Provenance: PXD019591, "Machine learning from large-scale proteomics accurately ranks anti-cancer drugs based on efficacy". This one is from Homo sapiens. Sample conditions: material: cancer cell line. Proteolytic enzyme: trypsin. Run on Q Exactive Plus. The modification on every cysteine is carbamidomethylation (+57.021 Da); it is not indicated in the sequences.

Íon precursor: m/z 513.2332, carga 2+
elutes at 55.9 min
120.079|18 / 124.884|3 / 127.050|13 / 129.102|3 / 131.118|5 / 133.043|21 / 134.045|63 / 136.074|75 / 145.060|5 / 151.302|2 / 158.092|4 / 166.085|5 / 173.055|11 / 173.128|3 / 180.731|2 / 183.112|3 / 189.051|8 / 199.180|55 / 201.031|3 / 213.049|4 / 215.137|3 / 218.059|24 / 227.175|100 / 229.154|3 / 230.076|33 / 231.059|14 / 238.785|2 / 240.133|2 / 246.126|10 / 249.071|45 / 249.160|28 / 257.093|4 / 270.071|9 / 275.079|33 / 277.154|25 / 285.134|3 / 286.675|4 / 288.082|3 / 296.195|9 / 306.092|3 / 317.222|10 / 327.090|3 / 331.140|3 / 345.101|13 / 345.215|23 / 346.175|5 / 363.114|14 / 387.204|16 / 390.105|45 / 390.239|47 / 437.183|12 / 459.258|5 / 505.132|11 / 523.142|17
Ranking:
* LLYLCGGDD, 99%
Molecular formula: C44H68N10O16S | Error: -1.7 ppm | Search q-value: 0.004 | Observed mass: 1024.452 Da | Peptide ends: one end was not made by the enzyme | Stretches of unproven order: none
Assignments: 133.043: imm(C(cam)), 134.045: y1, 136.074: imm(Y), 145.060: internal GD-CO, 173.055: internal GD, 199.180: a2, 218.059: internal CG, 227.175: b2, 230.076: internal GGD, 231.059: y2-H2O, 249.071: y2, 249.160: internal LY-CO, 275.079: internal CGG, 277.154: internal LY, 288.082: y3-H2O, 306.092: y3, 331.140: internal LCG, 345.101: y4-H2O, 363.114: y4, 390.105: internal CGGD, 390.239: b3, 437.183: internal YLC, 505.132: y5-H2O, 523.142: y5